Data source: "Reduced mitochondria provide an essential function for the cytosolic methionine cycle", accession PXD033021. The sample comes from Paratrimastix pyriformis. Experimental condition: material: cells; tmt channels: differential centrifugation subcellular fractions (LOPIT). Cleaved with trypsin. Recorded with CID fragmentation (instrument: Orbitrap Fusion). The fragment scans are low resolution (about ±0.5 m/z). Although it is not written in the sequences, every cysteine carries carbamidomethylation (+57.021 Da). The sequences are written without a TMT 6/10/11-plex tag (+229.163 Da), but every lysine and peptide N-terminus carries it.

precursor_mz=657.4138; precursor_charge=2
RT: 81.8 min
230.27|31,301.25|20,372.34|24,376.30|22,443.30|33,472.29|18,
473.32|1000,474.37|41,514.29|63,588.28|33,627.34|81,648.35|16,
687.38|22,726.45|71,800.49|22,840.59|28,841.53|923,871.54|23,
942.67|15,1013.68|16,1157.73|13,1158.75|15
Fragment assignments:
301.25 b1
372.34 b2
376.30 y1
443.30 b3
473.32 y2
474.37 y2 iso1
514.29 b4
588.28 y3
627.34 b5
687.38 y4
726.45 b6
800.49 y5
841.53 b7
871.54 y6
Matches: {"AAAALVDPK": "confident, 99%"}
PTMs: only the fixed ones; Chemical formula: C54[13C]8H106N12[15N]2O16; Share of listed intensity explained: 94%